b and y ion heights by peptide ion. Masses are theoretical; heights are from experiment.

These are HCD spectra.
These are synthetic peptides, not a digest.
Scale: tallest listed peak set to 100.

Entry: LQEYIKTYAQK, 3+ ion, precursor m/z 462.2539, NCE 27
147.113	15	y1
242.150	33	b2
255.140	1	y4++
275.171	5	y2
305.663	3	y5++
346.208	11	y3
369.711	9	y6++
371.193	7	b3
426.253	8	y7++
438.745	1	b7++
507.785	22	y8++
509.272	13	y4
520.277	1	b8++
534.256	8	b4
555.795	1	b9++
572.306	100	y9++
610.320	33	y5
619.824	4	b10++
636.335	68	y10++
647.340	3	b5
738.414	19	y6
775.435	1	b6
851.499	8	y7
876.483	1	b7
1014.562	5	y8
1110.583	1	b9
1143.604	1	y9

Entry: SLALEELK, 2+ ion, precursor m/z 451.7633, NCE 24
147.113	3	y1
201.123	35	b2
260.197	3	y2
272.160	10	b3
351.705	2	y6++
385.245	1	b4
389.239	2	y3
408.247	2	y7++
518.282	8	y4
631.366	19	y5
702.403	100	y6
815.487	2	y7

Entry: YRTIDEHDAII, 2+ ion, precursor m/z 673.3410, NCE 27
245.186	2	y2
320.172	1	b2
458.220	3	b7++
515.733	38	b8++
534.303	1	b4
551.252	100	b9++
568.309	1	y5
607.794	42	b10++
649.330	7	b5
697.352	2	y6
778.373	3	b6
812.378	1	y7
915.432	3	b7
1026.510	1	y9
1030.459	2	b8
1101.496	3	b9
1214.580	1	b10

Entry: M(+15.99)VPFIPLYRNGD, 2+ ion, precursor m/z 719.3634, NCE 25
247.111	32	b2
344.164	2	b3
417.709	2	y7++
461.210	2	y4
474.251	2	y8++
491.232	7	b4
596.311	80	y10++
604.316	21	b5
624.274	1	y5
737.358	1	y6
834.410	100	y7
947.495	11	y8
977.516	1	b8
1094.563	5	y9
1191.616	99	y10

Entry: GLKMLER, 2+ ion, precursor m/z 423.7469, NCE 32
171.113	5	b2
175.119	19	y1
299.208	1	b3
304.162	6	y2
338.694	30	y5++
395.236	3	y6++
417.246	32	y3
430.248	5	b4
543.332	1	b5
548.286	100	y4
672.375	1	b6
676.381	50	y5

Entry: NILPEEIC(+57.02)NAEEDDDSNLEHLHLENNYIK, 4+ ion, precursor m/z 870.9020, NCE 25
147.113	1	y1
228.134	64	b2
260.197	1	y2
326.177	1	y5++
341.218	37	b3
423.260	1	y3
438.271	1	b4
546.286	1	y13+++
567.314	1	b5
575.297	1	y14+++
613.639	1	y15+++
640.841	2	y10++
651.346	1	y5
651.982	1	y16+++
690.324	2	y17+++
696.356	3	b6
705.362	2	y11++
733.338	2	y18+++
761.904	1	y12++
776.352	1	y19+++
780.389	1	y6
800.031	2	y20+++
809.440	3	b7
818.926	2	y13++
838.046	1	y21+++
862.442	6	y14++
891.389	3	y22+++
893.473	2	y7
919.955	4	y15++
929.084	1	y23+++
969.471	1	b8
972.098	1	y24+++
977.469	6	y16++
1015.112	1	y25+++
1030.532	2	y8
1034.982	13	y17++
1047.463	100	y26+++
1083.514	1	b9
1085.158	26	y27+++
1099.503	12	y18++
1112.165	1	b28+++
1143.616	1	y9
1154.551	1	b10
1164.025	10	y19++
1199.543	4	y20++
1256.565	3	y21++
1280.675	1	y10
1283.594	1	b11
1336.580	4	y22++
1393.122	2	y23++
1457.643	2	y24++
1522.165	1	y25++
1723.876	1	y14

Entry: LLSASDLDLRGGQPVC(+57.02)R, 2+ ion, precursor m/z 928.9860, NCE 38
175.119	26	y1
227.175	12	b2
314.207	3	b3
335.150	3	y2
465.240	3	y8++
521.782	100	y9++
531.271	14	y4
635.838	28	y11++
773.372	28	y7
815.415	2	b8
815.902	2	y15++
928.499	11	b9
929.473	98	y8
1326.701	4	b13